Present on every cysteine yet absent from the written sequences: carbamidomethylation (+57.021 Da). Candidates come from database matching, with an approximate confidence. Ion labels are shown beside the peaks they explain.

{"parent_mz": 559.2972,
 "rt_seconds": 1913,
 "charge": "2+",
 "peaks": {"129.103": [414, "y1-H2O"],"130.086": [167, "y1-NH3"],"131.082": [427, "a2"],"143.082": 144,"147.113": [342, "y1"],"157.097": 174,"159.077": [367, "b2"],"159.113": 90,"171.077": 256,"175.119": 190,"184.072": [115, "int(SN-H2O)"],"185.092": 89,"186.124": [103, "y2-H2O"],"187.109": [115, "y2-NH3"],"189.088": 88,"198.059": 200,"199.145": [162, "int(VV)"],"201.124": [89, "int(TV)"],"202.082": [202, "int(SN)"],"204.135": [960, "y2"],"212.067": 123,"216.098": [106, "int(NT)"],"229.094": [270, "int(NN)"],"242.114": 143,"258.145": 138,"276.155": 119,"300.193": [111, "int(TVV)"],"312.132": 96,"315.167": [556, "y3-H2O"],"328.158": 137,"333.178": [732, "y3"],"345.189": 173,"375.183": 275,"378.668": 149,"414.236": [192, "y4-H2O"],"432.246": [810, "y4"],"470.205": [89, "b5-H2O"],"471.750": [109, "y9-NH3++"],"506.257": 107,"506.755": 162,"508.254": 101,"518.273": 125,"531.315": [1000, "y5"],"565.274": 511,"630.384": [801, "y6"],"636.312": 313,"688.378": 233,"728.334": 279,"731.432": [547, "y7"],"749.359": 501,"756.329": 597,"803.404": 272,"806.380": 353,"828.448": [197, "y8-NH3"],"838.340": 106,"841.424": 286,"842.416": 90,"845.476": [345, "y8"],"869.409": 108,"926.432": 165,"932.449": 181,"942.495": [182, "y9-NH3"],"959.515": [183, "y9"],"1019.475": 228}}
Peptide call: ASNNTVVVEGK
Confidence in the match: 0.99
Formula: C46H80N14O18
Calculated monoisotopic mass: 1116.5775 Da
Mass error: +2.1 ppm
Bond coverage: 9 of 10
Protein: Heat shock protein 1 (778468, Q1HPN2)
Observed mass: 1116.580 Da

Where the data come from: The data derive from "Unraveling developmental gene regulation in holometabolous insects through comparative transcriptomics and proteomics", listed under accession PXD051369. The sample was taken from Bombyx mori. Recorded for this sample: material: whole animal; time: pupa, day 3 post-pupation; stage: pupa. For digestion, trypsin was used. Fragmentation by HCD; spectra measured on Orbitrap Exploris 480.